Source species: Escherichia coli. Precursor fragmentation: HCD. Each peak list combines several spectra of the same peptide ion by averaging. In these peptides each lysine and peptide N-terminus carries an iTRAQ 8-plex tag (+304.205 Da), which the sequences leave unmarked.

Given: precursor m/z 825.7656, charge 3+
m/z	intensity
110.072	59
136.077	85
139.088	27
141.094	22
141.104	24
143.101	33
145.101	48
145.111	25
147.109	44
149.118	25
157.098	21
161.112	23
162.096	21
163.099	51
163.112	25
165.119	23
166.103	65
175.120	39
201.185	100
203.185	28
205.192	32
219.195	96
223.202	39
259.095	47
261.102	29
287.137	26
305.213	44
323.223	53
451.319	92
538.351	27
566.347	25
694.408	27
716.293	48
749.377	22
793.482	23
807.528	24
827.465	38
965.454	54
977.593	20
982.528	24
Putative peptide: SGDANTDYN(deam)AAIALVQDK
Match confidence: 90%
Modified residues: deamidation on N9 | Chemical formula: C92[13C]14H171N27[15N]2O38 | Monoisotopic mass: 2474.2750 Da | Intensity explained: 27% | Order not fixed by the main ion series: S1-N5, T6-D7, Y8-I12, A13-L14
Annotated peaks: 451.319 -> y1; 566.347 -> y2; 694.408 -> y3; 793.482 -> y4; 977.593 -> y6; 749.377 -> b5; 965.454 -> b7; 287.137 -> ANT internal; 136.077 -> imm(Y); 305.213 -> cleaved tag